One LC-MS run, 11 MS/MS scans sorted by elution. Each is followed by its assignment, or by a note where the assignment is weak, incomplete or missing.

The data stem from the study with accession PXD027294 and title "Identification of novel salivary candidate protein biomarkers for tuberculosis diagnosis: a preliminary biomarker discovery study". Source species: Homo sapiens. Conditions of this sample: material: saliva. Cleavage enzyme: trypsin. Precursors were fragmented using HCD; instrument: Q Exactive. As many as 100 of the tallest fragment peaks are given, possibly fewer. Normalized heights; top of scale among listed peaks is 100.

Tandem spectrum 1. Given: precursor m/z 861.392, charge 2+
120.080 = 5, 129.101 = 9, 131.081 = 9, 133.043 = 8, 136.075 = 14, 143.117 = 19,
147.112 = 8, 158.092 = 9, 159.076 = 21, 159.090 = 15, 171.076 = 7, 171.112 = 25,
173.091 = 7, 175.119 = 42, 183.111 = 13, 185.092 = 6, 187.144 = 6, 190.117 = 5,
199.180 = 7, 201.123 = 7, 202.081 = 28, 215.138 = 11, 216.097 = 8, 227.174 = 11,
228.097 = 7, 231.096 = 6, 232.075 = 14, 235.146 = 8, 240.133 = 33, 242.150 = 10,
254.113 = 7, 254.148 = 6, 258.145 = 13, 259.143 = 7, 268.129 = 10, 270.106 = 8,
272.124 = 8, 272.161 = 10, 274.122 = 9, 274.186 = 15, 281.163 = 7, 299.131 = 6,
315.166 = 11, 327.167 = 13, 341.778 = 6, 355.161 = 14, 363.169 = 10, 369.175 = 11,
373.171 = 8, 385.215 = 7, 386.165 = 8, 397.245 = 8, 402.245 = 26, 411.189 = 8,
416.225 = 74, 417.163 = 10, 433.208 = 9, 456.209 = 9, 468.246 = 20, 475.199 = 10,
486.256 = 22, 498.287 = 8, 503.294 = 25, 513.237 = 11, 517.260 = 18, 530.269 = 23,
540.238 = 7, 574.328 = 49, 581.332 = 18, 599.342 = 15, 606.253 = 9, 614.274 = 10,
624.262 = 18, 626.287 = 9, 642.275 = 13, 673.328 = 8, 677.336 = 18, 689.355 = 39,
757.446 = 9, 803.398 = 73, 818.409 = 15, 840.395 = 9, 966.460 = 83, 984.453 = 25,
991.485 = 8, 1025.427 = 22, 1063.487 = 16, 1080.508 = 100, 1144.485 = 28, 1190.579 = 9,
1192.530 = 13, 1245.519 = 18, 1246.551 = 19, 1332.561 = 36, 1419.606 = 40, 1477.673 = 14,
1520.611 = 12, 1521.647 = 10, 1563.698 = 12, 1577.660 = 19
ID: TGSGD[Dehydrated]IENYNDATQVR, probability 0.80; or TGS[Dehydrated]GDIENYNDATQVR, probability 0.10
These differ only in where the modification sits.
Annotated peaks, assuming the first: 131.081: a2, 136.075: imm(Y), 158.092: y1-NH3, 159.076: b2, 175.119: y1, 202.081: internal GSG, 228.097: b3-H2O, 268.129: internal GD[Dehydrated]I, 274.186: y2, 355.161: internal SGD[Dehydrated]I, 385.215: y3-NH3, 402.245: y3, 503.294: y4, 574.328: y5, 614.274: a7, 624.262: b7-H2O, 642.275: b7, 689.355: y6, 803.398: y7, 966.460: y8, 1063.487: y9-NH3, 1080.508: y9, 1192.530: y10-NH3, 1563.698: y14

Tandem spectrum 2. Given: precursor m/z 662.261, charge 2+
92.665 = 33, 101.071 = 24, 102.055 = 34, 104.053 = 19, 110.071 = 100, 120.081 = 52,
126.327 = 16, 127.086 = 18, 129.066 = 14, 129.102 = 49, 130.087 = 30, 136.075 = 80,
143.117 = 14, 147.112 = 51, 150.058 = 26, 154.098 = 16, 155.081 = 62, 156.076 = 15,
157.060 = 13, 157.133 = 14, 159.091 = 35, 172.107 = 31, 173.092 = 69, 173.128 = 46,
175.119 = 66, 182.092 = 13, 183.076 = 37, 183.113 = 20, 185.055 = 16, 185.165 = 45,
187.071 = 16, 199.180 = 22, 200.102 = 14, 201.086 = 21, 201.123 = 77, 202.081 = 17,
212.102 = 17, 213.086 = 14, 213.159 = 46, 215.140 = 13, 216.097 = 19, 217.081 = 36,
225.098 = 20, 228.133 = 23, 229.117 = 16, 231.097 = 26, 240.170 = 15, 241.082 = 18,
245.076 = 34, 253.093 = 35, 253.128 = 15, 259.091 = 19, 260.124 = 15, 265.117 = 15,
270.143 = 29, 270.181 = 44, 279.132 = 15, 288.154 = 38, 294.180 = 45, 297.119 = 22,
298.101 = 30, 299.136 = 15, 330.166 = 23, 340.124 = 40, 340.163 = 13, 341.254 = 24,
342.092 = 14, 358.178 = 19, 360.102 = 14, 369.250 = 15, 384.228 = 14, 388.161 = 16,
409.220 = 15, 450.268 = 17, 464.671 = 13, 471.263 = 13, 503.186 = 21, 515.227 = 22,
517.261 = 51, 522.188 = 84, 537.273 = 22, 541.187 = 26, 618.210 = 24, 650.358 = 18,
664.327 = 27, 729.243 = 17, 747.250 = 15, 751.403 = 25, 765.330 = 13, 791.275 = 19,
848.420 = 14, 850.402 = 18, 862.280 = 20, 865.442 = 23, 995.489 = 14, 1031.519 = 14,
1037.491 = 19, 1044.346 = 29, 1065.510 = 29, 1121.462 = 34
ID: QADEDYSHDLM, probability 0.60
Annotated peaks: 101.071: a1, 102.055: imm(E), 104.053: imm(M), 110.071: imm(H), 136.075: imm(Y), 150.058: y1, 172.107: a2, 182.092: b2-H2O, 183.076: b2-NH3, 200.102: b2, 297.119: b3-H2O, 298.101: b3-NH3, 340.124: internal SHD, 342.092: internal DED-H2O, 360.102: internal DED, 388.161: internal YSH, 464.671: b8-H2O²⁺, 503.186: internal DYSH, 515.227: y4, 522.188: b9-H2O²⁺, 541.187: b5-H2O, 765.330: y6, 791.275: b7-H2O, 1044.346: b9-NH3

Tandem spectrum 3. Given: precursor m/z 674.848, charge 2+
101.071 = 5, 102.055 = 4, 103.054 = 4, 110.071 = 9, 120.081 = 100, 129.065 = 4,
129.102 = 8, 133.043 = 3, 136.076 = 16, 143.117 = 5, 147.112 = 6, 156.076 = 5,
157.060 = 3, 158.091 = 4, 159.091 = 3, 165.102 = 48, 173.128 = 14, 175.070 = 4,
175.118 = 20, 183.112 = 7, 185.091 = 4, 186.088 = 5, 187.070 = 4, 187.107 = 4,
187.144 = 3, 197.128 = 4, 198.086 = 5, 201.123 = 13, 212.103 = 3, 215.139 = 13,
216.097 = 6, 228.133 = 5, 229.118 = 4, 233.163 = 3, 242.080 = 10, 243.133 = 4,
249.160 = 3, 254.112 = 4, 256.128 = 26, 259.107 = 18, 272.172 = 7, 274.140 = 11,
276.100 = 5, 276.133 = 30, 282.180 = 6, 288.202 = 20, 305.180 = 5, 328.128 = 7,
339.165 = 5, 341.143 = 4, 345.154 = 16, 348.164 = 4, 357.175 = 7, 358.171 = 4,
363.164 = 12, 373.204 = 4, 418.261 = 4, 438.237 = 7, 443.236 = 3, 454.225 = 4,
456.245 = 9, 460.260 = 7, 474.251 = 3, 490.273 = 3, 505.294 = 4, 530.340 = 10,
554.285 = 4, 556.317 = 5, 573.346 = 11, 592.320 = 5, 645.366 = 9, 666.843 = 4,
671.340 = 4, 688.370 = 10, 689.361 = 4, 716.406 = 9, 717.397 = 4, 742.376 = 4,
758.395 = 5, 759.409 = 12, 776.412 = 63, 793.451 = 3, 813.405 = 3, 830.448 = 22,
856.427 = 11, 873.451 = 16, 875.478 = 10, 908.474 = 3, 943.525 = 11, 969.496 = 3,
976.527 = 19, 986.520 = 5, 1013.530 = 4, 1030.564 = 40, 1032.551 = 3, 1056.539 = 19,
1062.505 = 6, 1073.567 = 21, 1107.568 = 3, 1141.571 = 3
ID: FQSLNADINK[Carbamyl]R, probability 0.90
Modifications: carbamylation on K10
Annotated peaks: 101.071: imm(Q), 120.081: imm(F), 158.091: y1-NH3, 175.118: y1, 259.107: b2-NH3, 276.133: b2, 345.154: b3-H2O, 363.164: b3, 443.236: y3-NH3, 460.260: y3, 556.317: y4-NH3, 573.346: y4, 671.340: y5-NH3, 688.370: y5, 742.376: y6-NH3, 759.409: y6, 856.427: y7-NH3, 873.451: y7, 969.496: y8-NH3, 1056.539: y9-NH3, 1073.567: y9

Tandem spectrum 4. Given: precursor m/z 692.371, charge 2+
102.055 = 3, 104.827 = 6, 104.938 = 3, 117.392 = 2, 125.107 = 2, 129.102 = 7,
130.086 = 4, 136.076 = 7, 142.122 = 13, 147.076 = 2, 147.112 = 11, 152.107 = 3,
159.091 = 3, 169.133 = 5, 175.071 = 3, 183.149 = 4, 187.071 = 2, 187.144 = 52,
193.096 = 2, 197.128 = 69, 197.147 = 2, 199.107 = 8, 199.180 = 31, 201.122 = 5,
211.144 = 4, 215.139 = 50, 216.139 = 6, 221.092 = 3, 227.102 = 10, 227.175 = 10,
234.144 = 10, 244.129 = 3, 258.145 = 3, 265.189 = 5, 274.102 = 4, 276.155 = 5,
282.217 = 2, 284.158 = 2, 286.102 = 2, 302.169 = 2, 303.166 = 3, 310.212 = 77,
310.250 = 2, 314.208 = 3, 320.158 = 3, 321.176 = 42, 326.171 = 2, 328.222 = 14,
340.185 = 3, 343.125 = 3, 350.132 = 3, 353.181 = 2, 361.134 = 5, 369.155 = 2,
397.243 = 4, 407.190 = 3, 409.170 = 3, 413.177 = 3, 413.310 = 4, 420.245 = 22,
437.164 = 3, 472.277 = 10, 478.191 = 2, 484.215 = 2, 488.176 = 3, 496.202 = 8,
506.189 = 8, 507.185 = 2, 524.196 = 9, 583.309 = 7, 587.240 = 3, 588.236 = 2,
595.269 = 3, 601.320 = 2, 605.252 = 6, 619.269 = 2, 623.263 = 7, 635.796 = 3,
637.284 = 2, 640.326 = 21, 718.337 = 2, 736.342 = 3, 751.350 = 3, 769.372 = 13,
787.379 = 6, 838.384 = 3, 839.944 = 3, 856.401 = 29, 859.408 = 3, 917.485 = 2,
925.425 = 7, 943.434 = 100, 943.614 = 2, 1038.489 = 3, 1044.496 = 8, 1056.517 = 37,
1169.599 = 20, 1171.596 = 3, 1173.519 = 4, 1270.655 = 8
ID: ITLISSEGYVSSK, probability 0.99
Modifications: none
Annotated peaks: 102.055: imm(E), 129.102: y1-H2O, 130.086: y1-NH3, 136.076: imm(Y), 147.076: internal SS-CO, 147.112: y1, 175.071: internal SS, 187.071: internal EG, 187.144: a2, 193.096: internal GY-CO, 197.128: b2-H2O, 199.180: internal LI-CO, 201.122: internal IS, 215.139: b2, 221.092: internal GY, 227.175: internal LI, 234.144: y2, 274.102: internal SEG, 303.166: y3-H2O, 310.212: b3-H2O, 314.208: internal LIS, 320.158: internal GYV, 321.176: y3, 328.222: b3, 350.132: internal EGY, 361.134: internal SSEG, 407.190: internal GYVS, 420.245: y4, 437.164: internal SEGY, 583.309: y5, 640.326: y6, 769.372: y7, 856.401: y8, 925.425: y9-H2O, 943.434: y9, 1056.517: y10, 1169.599: y11, 1270.655: y12

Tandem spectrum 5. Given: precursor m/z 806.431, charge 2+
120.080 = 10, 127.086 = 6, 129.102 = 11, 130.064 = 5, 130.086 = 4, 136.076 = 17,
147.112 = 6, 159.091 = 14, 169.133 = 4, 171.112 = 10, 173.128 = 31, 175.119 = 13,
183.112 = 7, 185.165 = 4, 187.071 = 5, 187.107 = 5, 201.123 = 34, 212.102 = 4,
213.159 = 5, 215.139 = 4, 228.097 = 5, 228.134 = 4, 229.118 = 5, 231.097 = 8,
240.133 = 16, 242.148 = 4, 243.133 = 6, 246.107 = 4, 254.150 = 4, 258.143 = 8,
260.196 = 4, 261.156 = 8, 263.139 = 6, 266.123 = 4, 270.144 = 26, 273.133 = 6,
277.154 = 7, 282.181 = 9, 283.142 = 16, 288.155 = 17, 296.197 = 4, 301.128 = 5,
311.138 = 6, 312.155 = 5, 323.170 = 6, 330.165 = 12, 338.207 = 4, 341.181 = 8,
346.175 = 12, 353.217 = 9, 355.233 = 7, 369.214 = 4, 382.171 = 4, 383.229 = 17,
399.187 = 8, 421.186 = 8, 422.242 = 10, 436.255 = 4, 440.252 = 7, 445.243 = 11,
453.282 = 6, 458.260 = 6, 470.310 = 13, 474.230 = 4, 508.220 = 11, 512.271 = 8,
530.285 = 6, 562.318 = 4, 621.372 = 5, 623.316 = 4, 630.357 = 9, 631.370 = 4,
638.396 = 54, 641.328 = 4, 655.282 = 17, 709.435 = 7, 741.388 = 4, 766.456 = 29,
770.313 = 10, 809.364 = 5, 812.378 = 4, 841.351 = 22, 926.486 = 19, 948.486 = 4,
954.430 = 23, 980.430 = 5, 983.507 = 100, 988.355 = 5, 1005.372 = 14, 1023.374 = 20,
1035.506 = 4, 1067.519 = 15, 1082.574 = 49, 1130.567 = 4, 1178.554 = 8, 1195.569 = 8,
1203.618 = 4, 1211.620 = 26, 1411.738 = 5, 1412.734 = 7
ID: SLSLEVGC[Carbamidomethyl]GAPAPVVR, probability 0.99
Modifications: carbamidomethylation on C8
Annotated peaks: 173.128: a2, 175.119: y1, 183.112: b2-H2O, 201.123: b2, 215.139: internal LE-CO, 229.118: internal EV, 240.133: internal APA, 243.133: internal LE, 270.144: b3-H2O, 288.155: b3, 296.197: internal PVV, 312.155: internal SLE-H2O, 330.165: internal SLE, 383.229: b4-H2O, 453.282: y4-NH3, 470.310: y4, 512.271: b5-H2O, 530.285: b5, 621.372: y6-NH3, 638.396: y6, 709.435: y7, 766.456: y8, 926.486: y9, 983.507: y10, 1082.574: y11, 1211.620: y12, 1411.738: y14, 1412.734: y14 iso1

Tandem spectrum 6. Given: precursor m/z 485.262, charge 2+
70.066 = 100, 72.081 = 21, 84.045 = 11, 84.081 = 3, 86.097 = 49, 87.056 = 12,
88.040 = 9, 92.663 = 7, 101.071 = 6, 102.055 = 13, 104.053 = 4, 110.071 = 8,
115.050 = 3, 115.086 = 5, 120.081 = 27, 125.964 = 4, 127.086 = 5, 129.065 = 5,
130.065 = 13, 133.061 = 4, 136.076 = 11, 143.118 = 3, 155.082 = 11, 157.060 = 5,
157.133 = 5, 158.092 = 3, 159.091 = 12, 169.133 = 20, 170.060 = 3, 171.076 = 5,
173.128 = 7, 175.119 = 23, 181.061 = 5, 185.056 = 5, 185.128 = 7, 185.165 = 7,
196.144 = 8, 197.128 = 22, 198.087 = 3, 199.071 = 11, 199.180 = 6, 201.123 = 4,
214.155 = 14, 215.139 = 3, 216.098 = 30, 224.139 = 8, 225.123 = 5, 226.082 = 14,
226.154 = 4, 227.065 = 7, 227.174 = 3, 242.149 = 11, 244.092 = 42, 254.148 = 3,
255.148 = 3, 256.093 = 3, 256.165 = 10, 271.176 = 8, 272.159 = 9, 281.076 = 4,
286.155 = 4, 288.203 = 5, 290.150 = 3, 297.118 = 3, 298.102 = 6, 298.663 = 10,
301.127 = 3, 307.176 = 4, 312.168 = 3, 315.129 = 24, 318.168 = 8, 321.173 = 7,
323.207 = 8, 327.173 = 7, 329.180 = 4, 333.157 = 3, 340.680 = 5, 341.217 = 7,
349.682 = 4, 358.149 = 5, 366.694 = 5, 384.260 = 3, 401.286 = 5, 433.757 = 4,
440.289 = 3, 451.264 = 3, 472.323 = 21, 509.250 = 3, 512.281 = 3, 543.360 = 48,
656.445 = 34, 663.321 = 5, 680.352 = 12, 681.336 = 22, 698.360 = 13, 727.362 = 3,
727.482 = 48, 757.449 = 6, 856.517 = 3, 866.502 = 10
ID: QIVWNGPVG, probability 0.55
Annotated peaks: 70.066: imm(P), 72.081: imm(V), 84.045: imm(Q-NH3), 86.097: imm(L/I), 87.056: imm(N), 101.071: a1, 159.091: imm(W), 214.155: a2, 224.139: b2-H2O, 225.123: b2-NH3, 242.149: b2, 254.148: y3-H2O, 272.159: y3, 323.207: b3-H2O, 329.180: y4, 341.217: b3, 358.149: internal WNG, 680.352: b6-H2O, 681.336: b6-NH3, 698.360: b6

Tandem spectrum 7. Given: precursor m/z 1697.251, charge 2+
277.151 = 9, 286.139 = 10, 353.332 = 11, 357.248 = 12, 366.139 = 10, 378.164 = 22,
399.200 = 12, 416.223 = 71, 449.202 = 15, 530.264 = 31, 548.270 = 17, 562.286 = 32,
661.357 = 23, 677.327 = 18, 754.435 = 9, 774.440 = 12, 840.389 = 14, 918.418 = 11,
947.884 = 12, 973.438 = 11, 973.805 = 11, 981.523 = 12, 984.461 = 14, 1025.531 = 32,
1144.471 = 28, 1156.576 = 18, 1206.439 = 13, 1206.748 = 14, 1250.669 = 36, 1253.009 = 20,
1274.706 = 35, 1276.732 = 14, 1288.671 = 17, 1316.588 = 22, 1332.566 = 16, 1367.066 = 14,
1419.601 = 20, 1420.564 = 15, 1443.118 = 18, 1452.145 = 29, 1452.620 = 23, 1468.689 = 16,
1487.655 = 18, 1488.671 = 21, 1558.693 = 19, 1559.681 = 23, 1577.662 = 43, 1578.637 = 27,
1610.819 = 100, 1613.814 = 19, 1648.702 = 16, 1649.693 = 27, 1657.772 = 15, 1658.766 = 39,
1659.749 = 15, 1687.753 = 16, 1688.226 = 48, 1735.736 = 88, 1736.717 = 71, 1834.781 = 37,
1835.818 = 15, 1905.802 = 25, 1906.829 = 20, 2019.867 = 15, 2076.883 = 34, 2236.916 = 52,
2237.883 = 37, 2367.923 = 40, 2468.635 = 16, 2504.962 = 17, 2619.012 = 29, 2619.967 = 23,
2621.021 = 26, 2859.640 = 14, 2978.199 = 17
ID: IYVDAVINHMC[Carbamidomethyl]GNAVSAGTSSTC[Carbamidomethyl]GSYFNPGSR as its M+1 isotope, probability 0.50; or IYVDAVINHMC[Carbamidomethyl]GN[Deamidated]AVSAGTSSTC[Carbamidomethyl]GSYFNPGSR, probability 0.30
The 1 Da shift has two readings: isotope or deamidation.
Annotated peaks, assuming the first: 277.151: b2, 286.139: internal VDA, 378.164: internal YVD, 399.200: y4-NH3, 416.223: y4, 449.202: internal YVDA, 530.264: y5, 562.286: b5, 661.357: b6, 677.327: y6, 774.440: b7, 840.389: y7, 984.461: y9, 1025.531: b9, 1144.471: y10, 1156.576: b10, 1253.009: y24²⁺, 1316.588: b11, 1332.566: y12, 1419.601: y13, 1443.118: y28-NH3²⁺, 1487.655: b13, 1488.671: b13 iso1, 1558.693: b14, 1559.681: y15-H2O, 1577.662: y15, 1648.702: y16, 1649.693: y16 iso1, 1657.772: b15, 1658.766: b15 iso1, 1687.753: parent-H2O²⁺, 1688.226: parent-NH3²⁺, 1735.736: y17, 1834.781: y18, 1905.802: y19, 2019.867: y20, 2076.883: y21, 2236.916: y22, 2367.923: y23, 2619.012: y25

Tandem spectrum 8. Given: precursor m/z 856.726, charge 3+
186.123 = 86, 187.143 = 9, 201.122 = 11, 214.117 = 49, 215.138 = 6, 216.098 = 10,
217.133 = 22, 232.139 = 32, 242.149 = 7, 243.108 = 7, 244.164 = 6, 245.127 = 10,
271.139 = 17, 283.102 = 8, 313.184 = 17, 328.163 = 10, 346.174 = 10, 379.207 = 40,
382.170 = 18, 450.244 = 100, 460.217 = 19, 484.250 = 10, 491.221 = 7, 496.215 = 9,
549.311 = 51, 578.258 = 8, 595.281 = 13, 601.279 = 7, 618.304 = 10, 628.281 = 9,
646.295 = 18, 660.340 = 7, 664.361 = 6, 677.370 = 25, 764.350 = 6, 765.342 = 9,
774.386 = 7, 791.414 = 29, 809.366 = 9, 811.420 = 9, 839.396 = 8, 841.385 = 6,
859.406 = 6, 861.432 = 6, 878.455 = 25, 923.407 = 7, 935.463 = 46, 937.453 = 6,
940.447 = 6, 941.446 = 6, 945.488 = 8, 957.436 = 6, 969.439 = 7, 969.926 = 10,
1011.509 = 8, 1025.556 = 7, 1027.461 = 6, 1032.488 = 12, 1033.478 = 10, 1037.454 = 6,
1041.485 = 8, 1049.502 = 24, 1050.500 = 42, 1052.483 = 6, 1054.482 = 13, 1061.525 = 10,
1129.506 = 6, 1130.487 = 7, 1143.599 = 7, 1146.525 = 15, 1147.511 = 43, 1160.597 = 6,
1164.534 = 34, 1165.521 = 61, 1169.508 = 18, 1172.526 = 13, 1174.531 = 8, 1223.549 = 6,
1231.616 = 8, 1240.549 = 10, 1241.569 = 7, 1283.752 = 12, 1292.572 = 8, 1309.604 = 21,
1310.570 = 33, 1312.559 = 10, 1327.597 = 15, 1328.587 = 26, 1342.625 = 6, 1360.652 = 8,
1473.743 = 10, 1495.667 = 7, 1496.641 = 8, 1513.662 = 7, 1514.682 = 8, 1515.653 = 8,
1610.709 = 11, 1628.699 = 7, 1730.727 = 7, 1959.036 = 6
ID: NVVDGQPFTN[Ammonia-loss]WYDNGSNQVAFGR, probability 0.70
Annotated peaks: 186.123: a2, 214.117: b2, 217.133: internal PF-CO, 232.139: y2, 243.108: internal NQ, 245.127: internal PF, 313.184: b3, 328.163: internal PFT-H2O, 346.174: internal PFT, 379.207: y3, 450.244: y4, 549.311: y5, 595.281: b6-H2O, 660.340: y6-NH3, 677.370: y6, 774.386: y7-NH3, 791.414: y7, 839.396: b8-H2O, 935.463: y9, 940.447: b9-H2O, 941.446: b9-H2O iso1, 969.439: y17-H2O²⁺, 969.926: y17-NH3²⁺, 1032.488: y10-NH3, 1037.454: b10-H2O, 1049.502: y10, 1146.525: y11-H2O, 1147.511: y11-NH3, 1164.534: y11, 1169.508: y21-NH3²⁺, 1223.549: b11-H2O, 1310.570: y12-NH3, 1327.597: y12, 1495.667: y13-H2O, 1496.641: y13-NH3, 1513.662: y13, 1610.709: y14

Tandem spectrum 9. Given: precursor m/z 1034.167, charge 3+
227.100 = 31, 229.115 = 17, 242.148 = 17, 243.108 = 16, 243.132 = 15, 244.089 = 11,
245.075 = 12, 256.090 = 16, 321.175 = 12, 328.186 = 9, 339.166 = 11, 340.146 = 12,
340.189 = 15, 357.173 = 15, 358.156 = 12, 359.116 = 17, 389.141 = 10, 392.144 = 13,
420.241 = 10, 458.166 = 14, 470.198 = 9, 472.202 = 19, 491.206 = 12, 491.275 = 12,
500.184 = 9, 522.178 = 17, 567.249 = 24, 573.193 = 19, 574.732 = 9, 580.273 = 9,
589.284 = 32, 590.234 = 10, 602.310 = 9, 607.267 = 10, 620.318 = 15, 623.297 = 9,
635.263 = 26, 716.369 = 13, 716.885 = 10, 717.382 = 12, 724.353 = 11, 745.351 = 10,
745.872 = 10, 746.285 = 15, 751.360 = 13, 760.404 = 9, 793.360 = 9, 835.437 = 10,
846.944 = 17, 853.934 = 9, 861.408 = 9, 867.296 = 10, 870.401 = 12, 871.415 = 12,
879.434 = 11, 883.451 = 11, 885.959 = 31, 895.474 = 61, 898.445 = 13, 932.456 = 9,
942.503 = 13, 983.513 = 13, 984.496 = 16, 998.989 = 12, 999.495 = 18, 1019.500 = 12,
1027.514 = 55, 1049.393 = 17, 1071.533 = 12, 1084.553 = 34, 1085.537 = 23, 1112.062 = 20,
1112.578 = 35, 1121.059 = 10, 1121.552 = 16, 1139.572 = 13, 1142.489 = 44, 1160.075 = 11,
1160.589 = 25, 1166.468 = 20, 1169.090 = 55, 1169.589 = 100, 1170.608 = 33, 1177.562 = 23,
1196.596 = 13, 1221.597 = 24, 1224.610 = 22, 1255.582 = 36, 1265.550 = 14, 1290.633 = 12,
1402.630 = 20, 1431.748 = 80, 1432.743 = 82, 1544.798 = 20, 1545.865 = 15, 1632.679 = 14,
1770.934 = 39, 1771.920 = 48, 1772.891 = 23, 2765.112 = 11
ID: LDENYQPWGPEPELPLHTLFFN[Deamidated]TWR, probability 0.85
Modifications: deamidation on N22
Annotated peaks: 229.115: b2, 340.146: b3-H2O, 340.189: internal PEL, 358.156: b3, 472.202: b4, 635.263: b5, 716.885: y11²⁺, 717.382: y11²⁺ iso1, 724.353: y5, 746.285: b6-NH3, 871.415: y6, 984.496: y7, 999.495: y16²⁺, 1019.500: y17-NH3²⁺, 1085.537: y8, 1112.062: y18-H2O²⁺, 1121.059: y18²⁺, 1121.552: y18²⁺ iso1, 1160.589: y19-H2O²⁺, 1169.589: y19²⁺, 1224.610: y20-H2O²⁺, 1432.743: y11, 1771.920: y14

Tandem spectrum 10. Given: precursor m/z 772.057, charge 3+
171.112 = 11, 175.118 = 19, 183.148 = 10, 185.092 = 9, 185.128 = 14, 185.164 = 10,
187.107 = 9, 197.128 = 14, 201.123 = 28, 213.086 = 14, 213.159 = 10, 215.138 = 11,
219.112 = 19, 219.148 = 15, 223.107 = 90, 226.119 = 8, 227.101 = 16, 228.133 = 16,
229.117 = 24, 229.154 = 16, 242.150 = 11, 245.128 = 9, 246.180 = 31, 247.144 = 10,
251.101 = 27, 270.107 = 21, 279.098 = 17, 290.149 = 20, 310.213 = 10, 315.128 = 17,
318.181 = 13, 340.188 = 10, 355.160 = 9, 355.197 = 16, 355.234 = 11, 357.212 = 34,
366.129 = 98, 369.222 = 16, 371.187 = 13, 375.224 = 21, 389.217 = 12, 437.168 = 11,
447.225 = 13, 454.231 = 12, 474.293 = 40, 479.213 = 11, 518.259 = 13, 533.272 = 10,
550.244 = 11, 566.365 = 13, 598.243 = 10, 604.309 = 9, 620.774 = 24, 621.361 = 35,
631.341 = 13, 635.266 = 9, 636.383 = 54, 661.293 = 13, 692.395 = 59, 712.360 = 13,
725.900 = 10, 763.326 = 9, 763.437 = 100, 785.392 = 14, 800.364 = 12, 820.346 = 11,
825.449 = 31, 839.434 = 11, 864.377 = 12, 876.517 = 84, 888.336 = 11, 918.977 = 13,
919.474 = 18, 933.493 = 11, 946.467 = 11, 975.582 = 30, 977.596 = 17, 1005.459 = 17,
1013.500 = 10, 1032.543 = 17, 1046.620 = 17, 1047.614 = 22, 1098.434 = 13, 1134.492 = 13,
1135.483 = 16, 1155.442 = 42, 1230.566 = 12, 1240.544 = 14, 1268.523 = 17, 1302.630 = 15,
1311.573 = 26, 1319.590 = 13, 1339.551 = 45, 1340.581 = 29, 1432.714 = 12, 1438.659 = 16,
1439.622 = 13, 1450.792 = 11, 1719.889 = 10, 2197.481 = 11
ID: SYDIAQDAPDGLAVLAAFVEVK with a sodium ion in place of a proton (+21.982 Da) (unlocalised), probability 0.90
Annotated peaks: 171.112: internal GL, 185.128: internal IA, 185.164: internal VL-CO, 201.123: internal DI-CO, 213.159: internal VL, 219.112: internal AF, 219.148: internal FV-CO, 223.107: a2, 229.117: internal DI, 229.154: y2-NH3, 242.150: internal GLA, 246.180: y2, 247.144: internal FV, 251.101: b2, 279.098: internal YD, 290.149: internal AAF, 315.128: internal AQD, 318.181: internal AFV, 355.234: internal AVLA, 357.212: y3-H2O, 366.129: b3, 375.224: y3, 389.217: internal AAFV, 447.225: internal AFVE, 474.293: y4, 479.213: b4, 550.244: b5, 621.361: y5, 661.293: b6-NH3, 692.395: y6, 725.900: y14²⁺, 763.437: y7, 864.377: b8, 876.517: y8, 975.582: y9, 1032.543: y20²⁺, 1046.620: y10, 1098.434: b10, 1155.442: b11, 1240.544: a12, 1268.523: b12, 1438.659: b14, 1450.792: y14

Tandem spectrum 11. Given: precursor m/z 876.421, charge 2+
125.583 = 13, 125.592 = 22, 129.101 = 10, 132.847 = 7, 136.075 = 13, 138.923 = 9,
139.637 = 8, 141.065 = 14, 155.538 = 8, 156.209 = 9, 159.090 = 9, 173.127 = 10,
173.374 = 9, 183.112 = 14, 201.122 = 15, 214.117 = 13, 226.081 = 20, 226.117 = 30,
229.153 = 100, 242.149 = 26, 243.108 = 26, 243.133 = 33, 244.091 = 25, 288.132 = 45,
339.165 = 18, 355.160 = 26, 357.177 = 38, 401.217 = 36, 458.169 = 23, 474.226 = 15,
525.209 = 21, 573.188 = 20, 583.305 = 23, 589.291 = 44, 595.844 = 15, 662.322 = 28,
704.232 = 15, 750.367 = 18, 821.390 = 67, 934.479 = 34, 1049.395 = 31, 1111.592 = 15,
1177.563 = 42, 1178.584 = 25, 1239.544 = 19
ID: unassigned